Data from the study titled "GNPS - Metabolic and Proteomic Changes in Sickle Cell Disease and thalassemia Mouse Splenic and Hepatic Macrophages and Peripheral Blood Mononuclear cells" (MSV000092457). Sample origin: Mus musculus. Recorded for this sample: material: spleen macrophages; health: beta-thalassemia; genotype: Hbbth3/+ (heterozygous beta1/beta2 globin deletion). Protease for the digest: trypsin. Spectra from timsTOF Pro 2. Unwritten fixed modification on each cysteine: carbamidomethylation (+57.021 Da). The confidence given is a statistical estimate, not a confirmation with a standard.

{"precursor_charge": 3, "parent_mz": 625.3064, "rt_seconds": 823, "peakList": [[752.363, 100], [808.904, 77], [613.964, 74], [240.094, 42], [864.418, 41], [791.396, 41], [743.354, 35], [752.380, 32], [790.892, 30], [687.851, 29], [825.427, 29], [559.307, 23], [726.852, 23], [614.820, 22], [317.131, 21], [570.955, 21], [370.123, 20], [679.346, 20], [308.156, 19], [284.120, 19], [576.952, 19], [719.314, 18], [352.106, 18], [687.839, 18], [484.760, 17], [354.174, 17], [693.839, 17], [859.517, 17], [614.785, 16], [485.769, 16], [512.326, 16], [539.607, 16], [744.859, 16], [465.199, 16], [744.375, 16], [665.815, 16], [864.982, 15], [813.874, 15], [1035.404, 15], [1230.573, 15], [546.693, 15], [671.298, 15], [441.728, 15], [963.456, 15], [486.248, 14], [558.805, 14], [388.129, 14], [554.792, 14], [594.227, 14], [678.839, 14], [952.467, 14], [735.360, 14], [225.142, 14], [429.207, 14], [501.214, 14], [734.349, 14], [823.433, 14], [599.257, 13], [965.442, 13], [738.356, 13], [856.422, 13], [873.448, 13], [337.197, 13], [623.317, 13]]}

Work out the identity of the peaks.
* 558.805 = y9²⁺
* 623.317 = y10²⁺
* 687.851 = y11²⁺
* 752.363 = y12²⁺
* 808.904 = y13²⁺
* 539.607 = y13³⁺
* 743.354 = b12²⁺
* 864.418 = b14²⁺
* 486.248 = y4-NH3
* 485.769 = y8-NH3²⁺
* 614.820 = y10-NH3²⁺
* 678.839 = y11-H2O²⁺
* 679.346 = y11-NH3²⁺
* 240.094 = b2-H2O
* 599.257 = b10-H2O²⁺
* 734.349 = b12-H2O²⁺
* 790.892 = b13-H2O²⁺
* 791.396 = b13-H2O²⁺ iso1

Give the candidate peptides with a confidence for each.
- EQLEEEEEAKRNLEK, very strong